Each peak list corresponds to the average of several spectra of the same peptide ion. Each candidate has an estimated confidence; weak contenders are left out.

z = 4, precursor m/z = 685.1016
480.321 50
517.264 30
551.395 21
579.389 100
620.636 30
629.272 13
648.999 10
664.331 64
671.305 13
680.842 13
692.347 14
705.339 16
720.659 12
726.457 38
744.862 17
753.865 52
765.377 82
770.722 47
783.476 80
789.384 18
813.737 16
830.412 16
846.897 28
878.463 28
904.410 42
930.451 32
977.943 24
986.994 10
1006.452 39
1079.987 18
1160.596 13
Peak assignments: 480.321 = b4 | 517.264 = y4 | 551.395 = a5 | 579.389 = b5 | 620.636 = b17 3+ | 629.272 = int PHGHAE | 664.331 = y5 | 671.305 = y18 3+ | 680.842 = prec-NH3 4+ | 705.339 = y12 2+ | 726.457 = b6 | 744.862 = y13-H2O 2+ | 753.865 = y13 2+ | 765.377 = y6 | 783.476 = b7 | 789.384 = y14 2+ | 830.412 = b15 2+ | 846.897 = y15 2+ | 878.463 = y7 | 904.410 = y16 2+ | 930.451 = b17 2+ | 977.943 = y17 2+ | 986.994 = b18 2+ | 1006.452 = y18 2+ | 1079.987 = y19 2+ | 1160.596 = b10
Top hit: RPLLVFGFDDAPHGHAEITFENVR
Posterior probability: 0.99
Mods: none | Molecular formula: C125H185N35O35 | Monoisotopic mass: 2736.3772 Da | Intensity explained: 90% | Order taken from the database: R1-L4, H13-H15, A16-E17, E21-R24

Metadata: The analysed material came from Zea mays. Ions fragmented via CID.